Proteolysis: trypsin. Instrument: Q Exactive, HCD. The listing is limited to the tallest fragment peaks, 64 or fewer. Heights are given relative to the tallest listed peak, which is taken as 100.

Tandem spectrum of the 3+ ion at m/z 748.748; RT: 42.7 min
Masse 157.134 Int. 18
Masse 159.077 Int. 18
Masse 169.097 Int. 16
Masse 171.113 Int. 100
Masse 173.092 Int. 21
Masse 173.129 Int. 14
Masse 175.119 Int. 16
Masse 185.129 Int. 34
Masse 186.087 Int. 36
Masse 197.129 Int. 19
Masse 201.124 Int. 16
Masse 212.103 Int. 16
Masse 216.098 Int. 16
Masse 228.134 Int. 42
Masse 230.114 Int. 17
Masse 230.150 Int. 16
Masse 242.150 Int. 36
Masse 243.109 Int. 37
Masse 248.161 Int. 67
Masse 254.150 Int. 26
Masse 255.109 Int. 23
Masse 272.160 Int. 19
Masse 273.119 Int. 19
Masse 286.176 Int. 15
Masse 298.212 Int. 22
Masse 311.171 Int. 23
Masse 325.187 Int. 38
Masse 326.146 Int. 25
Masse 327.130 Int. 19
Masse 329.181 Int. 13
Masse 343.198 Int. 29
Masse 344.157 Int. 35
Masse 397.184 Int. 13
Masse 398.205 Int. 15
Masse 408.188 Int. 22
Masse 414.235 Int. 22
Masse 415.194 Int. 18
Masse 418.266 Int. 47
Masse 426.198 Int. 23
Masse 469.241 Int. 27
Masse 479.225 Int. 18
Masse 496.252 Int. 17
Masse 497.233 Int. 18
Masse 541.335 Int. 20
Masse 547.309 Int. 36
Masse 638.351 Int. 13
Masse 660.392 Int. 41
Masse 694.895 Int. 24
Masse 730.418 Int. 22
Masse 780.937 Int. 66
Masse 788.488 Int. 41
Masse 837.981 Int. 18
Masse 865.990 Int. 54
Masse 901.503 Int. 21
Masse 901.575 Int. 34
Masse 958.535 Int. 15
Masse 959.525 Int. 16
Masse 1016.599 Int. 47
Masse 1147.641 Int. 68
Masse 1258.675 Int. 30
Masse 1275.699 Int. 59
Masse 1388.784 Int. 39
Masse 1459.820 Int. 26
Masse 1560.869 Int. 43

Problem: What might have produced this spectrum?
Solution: VAGTNAGITALQMDIKIEGITK (0.99)

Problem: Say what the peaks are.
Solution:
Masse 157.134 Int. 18 int(AL-CO)
Masse 159.077 Int. 18 int(GT)
Masse 169.097 Int. 16 ?
Masse 171.113 Int. 100 b2+
Masse 173.092 Int. 21 int(TA)
Masse 173.129 Int. 14 ?
Masse 175.119 Int. 16 ?
Masse 185.129 Int. 34 int(AL)
Masse 186.087 Int. 36 int(NA)
Masse 197.129 Int. 19 ?
Masse 201.124 Int. 16 y4-NH3++
Masse 212.103 Int. 16 int(AGT-H2O)
Masse 216.098 Int. 16 int(TN)
Masse 228.134 Int. 42 b3+
Masse 230.114 Int. 17 int(AGT)
Masse 230.150 Int. 16 y2-H2O+
Masse 242.150 Int. 36 int(LQ)
Masse 243.109 Int. 37 int(NAG)
Masse 248.161 Int. 67 y2+
Masse 254.150 Int. 26 int(GIT-H2O)
Masse 255.109 Int. 23 int(GTN-H2O)
Masse 272.160 Int. 19 int(GIT)
Masse 273.119 Int. 19 int(GTN)
Masse 286.176 Int. 15 int(ITA)
Masse 298.212 Int. 22 ?
Masse 311.171 Int. 23 b4-H2O+
Masse 325.187 Int. 38 ?
Masse 326.146 Int. 25 ?
Masse 327.130 Int. 19 ?
Masse 329.181 Int. 13 b4+
Masse 343.198 Int. 29 int(AGIT)
Masse 344.157 Int. 35 int(AGTN)
Masse 397.184 Int. 13 ?
Masse 398.205 Int. 15 ?
Masse 408.188 Int. 22 ?
Masse 414.235 Int. 22 int(TALQ)
Masse 415.194 Int. 18 ?
Masse 418.266 Int. 47 y4+
Masse 426.198 Int. 23 b5-NH3+
Masse 469.241 Int. 27 ?
Masse 479.225 Int. 18 ?
Masse 496.252 Int. 17 b6-H2O+
Masse 497.233 Int. 18 b6-NH3+
Masse 541.335 Int. 20 ?
Masse 547.309 Int. 36 y5+
Masse 638.351 Int. 13 y11++
Masse 660.392 Int. 41 y6+
Masse 694.895 Int. 24 y12++
Masse 730.418 Int. 22 y13++
Masse 780.937 Int. 66 y14++
Masse 788.488 Int. 41 y7+
Masse 837.981 Int. 18 ?
Masse 865.990 Int. 54 y16++
Masse 901.503 Int. 21 y17++
Masse 901.575 Int. 34 y8+
Masse 958.535 Int. 15 y18++
Masse 959.525 Int. 16 ?
Masse 1016.599 Int. 47 y9+
Masse 1147.641 Int. 68 y10+
Masse 1258.675 Int. 30 y11-NH3+
Masse 1275.699 Int. 59 y11+
Masse 1388.784 Int. 39 y12+
Masse 1459.820 Int. 26 y13+
Masse 1560.869 Int. 43 y14+

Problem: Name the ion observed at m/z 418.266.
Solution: m/z 418.266 is identified as y4+, representing the last 4 residues (GITK), charge 1+.

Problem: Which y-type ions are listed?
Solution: y2, y4, y5, y6, y7, y8, y9, y10, y11, y12, y13, y14, y16, y17 and y18.